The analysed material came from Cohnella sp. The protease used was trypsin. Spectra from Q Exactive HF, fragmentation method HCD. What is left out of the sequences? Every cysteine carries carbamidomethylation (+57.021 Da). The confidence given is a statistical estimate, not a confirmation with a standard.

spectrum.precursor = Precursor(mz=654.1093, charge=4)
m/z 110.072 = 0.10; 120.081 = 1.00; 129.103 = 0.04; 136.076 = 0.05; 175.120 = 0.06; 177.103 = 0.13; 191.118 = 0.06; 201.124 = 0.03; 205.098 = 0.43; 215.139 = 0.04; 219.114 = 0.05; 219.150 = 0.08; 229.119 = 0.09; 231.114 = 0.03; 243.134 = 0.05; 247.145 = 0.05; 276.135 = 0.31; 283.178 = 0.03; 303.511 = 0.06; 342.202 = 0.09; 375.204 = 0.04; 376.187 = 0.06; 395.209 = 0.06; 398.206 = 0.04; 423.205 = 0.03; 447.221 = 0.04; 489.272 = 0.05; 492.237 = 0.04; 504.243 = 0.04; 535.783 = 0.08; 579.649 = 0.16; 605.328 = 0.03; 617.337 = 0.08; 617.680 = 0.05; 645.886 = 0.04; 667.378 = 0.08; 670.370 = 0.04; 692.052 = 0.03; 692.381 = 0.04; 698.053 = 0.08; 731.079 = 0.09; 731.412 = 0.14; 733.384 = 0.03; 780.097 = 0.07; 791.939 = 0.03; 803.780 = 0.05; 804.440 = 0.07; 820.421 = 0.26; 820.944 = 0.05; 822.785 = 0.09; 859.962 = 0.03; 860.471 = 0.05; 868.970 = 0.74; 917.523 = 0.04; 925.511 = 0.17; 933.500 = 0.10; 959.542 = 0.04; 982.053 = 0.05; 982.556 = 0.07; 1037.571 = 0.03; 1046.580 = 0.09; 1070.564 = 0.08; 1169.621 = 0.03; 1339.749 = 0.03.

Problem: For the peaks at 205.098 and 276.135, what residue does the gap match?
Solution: With a residue mass of 71.037, alanine (A) matches the gap of 71.037.

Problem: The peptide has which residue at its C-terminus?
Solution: That is arginine (R).

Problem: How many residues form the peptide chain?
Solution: 24 residues long.

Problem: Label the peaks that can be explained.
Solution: {"y1 +R": 175.120, "y4 +STE": 492.237, "y5 +L": 605.328, "y6 +Q": 733.384, "y7 +S": 820.421, "y8 +I": 933.500, "y9 +H": 1070.564, "y9^2": 535.783, "y10 +V": 1169.621, "y12 +GL": 1339.749, "y12^2": 670.370, "y14^2 +KD": 791.939, "y16^2 +PG": 868.970, "y16^3": 579.649, "y17^2 +L": 925.511, "y17^3": 617.337, "y18^2 +I": 982.053, "y19^2 +E": 1046.580, "y19^3": 698.053, "y20^3 +V": 731.079, "y21^3 +F": 780.097, "y22^3 +A": 803.780, "y23^3 +G": 822.785, "b2 +FG": 205.098, "b3 +A": 276.135, "b4 +F": 423.205, "y16-H2O^2": 859.962, "y19-H2O^2": 1037.571, "a2": 177.103, "a4": 395.209, "internal-AF-CO": 191.118, "internal-IS": 201.124, "internal-EI-CO": 215.139, "internal-AF": 219.114, "internal-FV-CO": 219.150, "internal-VE": 229.119, "internal-EI": 243.134, "internal-FV": 247.145, "internal-PGK": 283.178, "internal-VEI": 342.202, "internal-GAFV": 375.204, "internal-FVE": 376.187, "internal-PGKD": 398.206, "internal-AFVE": 447.221, "internal-FVEI": 489.272, "Imm-H": 110.072, "Imm-F": 120.081, "y20^3 M+1": 731.412, "y16-H2O^2 M+1": 860.471, "y18^2 M+1": 982.556}

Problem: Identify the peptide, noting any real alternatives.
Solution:
1. FGAFVEILPGKDGLVHISQLSTER (very high, 99%)

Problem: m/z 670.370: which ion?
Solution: The peak at m/z 670.370 belongs to y12^2, i.e. the last 12 residues (GLVHISQLSTER), charge 2+.

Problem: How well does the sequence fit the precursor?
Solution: Calculated m/z 654.1063 implies an error of +4.5 ppm.

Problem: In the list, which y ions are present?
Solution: y1, y4, y5, y6, y7, y8, y9, y10, y12, y14, y16, y17, y18, y19, y20, y21, y22 and y23.